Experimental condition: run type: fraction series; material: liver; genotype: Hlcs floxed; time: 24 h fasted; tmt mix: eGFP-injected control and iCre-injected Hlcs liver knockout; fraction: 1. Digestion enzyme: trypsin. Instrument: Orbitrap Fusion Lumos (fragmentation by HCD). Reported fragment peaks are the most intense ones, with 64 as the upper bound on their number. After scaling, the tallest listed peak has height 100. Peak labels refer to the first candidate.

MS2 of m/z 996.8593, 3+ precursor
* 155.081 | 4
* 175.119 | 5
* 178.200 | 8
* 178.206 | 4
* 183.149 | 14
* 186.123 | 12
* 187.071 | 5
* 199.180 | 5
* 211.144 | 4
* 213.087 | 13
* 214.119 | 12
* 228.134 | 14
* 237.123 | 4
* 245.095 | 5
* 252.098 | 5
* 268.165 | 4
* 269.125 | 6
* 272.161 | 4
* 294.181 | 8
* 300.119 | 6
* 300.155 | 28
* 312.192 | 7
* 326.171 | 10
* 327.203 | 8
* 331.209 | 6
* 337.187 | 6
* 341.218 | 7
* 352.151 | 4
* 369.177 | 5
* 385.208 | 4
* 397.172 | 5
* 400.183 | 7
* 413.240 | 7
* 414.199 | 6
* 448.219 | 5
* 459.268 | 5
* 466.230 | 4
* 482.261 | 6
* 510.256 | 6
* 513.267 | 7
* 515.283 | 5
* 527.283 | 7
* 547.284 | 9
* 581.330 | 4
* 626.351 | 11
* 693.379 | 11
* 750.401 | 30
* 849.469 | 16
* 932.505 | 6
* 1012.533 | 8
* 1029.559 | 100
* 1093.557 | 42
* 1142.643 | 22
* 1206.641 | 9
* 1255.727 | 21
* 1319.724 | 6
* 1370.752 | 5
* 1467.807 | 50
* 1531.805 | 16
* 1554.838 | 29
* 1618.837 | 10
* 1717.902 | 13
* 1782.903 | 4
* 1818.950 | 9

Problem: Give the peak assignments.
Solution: 175.119: y1; 331.209: y3; 459.268: y4; 693.379: y6; 750.401: y7; 849.469: y8; 1093.557: y10; 547.284: y10++; 1206.641: y11; 1319.724: y12; 1531.805: y14; 1618.837: y15; 187.071: b2; 300.155: b3; 413.240: b4; 527.283: b5; 626.351: b6; 932.505: y9-CH4SO; 1029.559: y10-CH4SO; 515.283: y10-CH4SO++; 1142.643: y11-CH4SO; 1255.727: y12-CH4SO; 1370.752: y13-CH4SO; 1467.807: y14-CH4SO; 1554.838: y15-CH4SO; 1717.902: y16-CH4SO; 1818.950: y17-CH4SO; 510.256: b5-NH3; 272.161: a3; 268.165: internal GPI; 269.125: internal NGP; 294.181: internal PIT-H2O; 300.119: internal SPD; 312.192: internal PIT; 326.171: internal PDI; 327.203: internal INV; 341.218: internal IIN; 352.151: internal TYS

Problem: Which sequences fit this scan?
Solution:
- ADIINVVNGPITYSPDILPM(ox)VGPHQGVR | fairly high, 95%

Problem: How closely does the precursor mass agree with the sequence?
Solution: m/z calculated: 996.8586. Resulting error: +0.7 ppm.

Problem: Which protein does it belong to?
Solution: Dimethylglycine dehydrogenase, mitochondrial (Dmgdh, Q9DBT9), residues 355 to 382.

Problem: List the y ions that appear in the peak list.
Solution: y1, y3, y4, y6, y7, y8, y10, y11, y12, y14 and y15.